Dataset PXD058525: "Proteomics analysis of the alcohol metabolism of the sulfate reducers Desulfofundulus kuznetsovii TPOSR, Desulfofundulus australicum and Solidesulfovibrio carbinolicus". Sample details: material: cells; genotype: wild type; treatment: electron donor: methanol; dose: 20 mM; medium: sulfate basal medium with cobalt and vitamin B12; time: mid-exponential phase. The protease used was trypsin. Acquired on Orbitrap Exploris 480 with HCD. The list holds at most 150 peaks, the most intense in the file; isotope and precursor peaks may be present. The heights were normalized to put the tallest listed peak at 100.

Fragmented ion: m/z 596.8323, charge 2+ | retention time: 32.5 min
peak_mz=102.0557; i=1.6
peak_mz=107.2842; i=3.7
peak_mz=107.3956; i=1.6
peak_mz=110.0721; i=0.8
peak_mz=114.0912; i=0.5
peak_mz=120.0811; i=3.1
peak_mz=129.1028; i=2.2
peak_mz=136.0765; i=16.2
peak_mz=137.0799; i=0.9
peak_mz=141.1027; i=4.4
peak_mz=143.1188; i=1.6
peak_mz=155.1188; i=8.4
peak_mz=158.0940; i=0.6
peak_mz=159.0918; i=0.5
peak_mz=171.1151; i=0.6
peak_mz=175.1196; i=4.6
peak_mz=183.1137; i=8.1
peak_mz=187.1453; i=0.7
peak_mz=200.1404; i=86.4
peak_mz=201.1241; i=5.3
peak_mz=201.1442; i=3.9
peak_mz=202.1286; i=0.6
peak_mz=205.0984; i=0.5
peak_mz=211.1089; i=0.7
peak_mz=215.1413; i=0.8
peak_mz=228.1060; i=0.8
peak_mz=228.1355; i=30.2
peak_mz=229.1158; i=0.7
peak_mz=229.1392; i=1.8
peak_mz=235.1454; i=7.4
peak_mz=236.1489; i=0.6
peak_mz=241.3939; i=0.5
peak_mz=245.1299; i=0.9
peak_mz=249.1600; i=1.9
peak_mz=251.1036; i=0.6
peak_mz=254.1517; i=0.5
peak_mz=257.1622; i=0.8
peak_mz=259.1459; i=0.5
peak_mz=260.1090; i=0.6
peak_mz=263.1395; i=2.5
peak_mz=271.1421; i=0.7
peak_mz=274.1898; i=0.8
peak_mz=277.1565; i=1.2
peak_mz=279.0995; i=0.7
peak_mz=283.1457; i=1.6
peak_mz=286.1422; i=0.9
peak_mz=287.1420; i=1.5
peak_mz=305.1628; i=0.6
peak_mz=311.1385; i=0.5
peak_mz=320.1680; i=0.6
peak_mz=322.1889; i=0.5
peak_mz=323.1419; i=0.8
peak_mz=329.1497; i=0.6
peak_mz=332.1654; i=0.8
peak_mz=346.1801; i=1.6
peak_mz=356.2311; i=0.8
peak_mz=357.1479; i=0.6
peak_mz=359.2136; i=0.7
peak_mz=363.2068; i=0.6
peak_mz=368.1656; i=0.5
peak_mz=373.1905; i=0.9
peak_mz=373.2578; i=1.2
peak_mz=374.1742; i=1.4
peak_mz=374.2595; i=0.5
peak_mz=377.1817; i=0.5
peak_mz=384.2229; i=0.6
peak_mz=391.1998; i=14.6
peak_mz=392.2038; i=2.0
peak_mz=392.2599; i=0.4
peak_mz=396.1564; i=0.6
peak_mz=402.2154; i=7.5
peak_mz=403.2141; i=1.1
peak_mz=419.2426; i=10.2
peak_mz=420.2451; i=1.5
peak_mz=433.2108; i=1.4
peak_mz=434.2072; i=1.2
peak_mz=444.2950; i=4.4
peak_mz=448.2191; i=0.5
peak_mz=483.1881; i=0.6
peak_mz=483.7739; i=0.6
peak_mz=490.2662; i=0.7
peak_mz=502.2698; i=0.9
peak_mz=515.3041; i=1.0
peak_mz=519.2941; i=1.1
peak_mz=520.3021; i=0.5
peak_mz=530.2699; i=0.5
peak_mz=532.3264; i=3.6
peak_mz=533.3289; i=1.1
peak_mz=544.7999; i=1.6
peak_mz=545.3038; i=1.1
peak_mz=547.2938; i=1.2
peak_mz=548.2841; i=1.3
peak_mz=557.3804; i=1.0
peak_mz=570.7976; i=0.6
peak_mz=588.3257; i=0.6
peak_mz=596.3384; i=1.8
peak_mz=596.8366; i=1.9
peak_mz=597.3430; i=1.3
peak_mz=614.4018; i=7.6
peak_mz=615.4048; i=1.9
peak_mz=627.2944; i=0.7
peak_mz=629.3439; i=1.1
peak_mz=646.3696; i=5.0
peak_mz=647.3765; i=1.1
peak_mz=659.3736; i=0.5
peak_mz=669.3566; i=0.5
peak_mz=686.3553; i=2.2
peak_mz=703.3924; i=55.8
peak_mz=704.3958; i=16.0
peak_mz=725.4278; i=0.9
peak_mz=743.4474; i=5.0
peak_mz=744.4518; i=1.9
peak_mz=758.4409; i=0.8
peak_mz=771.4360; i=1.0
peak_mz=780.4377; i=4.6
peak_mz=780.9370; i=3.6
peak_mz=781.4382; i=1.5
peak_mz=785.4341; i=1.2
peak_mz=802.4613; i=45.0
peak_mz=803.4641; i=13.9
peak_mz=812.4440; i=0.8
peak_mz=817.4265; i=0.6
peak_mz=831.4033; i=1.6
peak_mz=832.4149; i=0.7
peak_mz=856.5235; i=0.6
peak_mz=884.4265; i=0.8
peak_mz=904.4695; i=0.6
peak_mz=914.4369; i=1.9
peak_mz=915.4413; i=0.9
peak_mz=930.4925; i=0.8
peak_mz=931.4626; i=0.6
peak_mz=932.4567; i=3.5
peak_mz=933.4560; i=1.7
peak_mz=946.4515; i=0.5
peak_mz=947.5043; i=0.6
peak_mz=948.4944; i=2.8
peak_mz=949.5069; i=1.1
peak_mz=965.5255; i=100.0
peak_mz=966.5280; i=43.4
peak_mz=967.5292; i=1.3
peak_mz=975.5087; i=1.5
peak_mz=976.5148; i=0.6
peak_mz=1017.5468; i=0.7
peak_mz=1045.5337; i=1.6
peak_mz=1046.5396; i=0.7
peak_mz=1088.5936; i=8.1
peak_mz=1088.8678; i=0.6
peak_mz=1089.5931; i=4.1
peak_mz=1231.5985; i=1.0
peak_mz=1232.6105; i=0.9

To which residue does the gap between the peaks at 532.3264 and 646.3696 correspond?
That is a gap of 114.0432, so it matches asparagine (N) (residue mass 114.0429).

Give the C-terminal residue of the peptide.
R = arginine.

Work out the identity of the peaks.
175.1196 [y1 +R] | 322.1889 [y2 +F] | 419.2426 [y3 +P] | 532.3264 [y4 +L] | 646.3696 [y5 +N] | 703.3924 [y6 +G] | 802.4613 [y7 +V] | 965.5255 [y8 +Y] | 228.1355 [b2 +NI] | 391.1998 [b3 +Y] | 490.2662 [b4 +V] | 547.2938 [b5 +G] | 158.0940 [y1-NH3] | 305.1628 [y2-NH3] | 402.2154 [y3-NH3] | 515.3041 [y4-NH3] | 629.3439 [y5-NH3] | 785.4341 [y7-NH3] | 948.4944 [y8-NH3] | 211.1089 [b2-NH3] | 373.1905 [b3-H2O] | 374.1742 [b3-NH3] | 200.1404 [a2] | 363.2068 [a3] | 519.2941 [a5] | 235.1454 [internal YV-CO] | 245.1299 [internal PF] | 249.1600 [internal IY-CO] | 263.1395 [internal YV] | 271.1421 [internal VGN] | 277.1565 [internal IY] | 434.2072 [internal YVGN] | 120.0811 [immonium F] | 136.0765 [immonium Y] | 137.0799 [immonium Y 13C] | 201.1442 [a2 13C] | 229.1392 [b2 13C] | 236.1489 [internal YV-CO 13C] | 392.2038 [b3 13C] | 420.2451 [y3 13C] | 520.3021 [a5 13C] | 533.3289 [y4 13C] | 647.3765 [y5 13C] | 704.3958 [y6 13C] | 803.4641 [y7 13C] | 966.5280 [y8 13C] | 967.5292 [y8 13C2]

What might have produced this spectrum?
NIYVGNLPFR
Confidence in the match: 99%
Likely also present: DIYRPGETLEGLAVVR, 3+, precursor 596.67. Ions: 274.1898 [y2] | 373.2578 [y3] | 444.2950 [y4] | 548.2841 [b4] | 557.3804 [y5] | 614.4018 [y6] | 743.4474 [y7] | 831.4033 [b7] | 932.4567 [b8] | 1045.5337 [b9] | 1231.5985 [b11]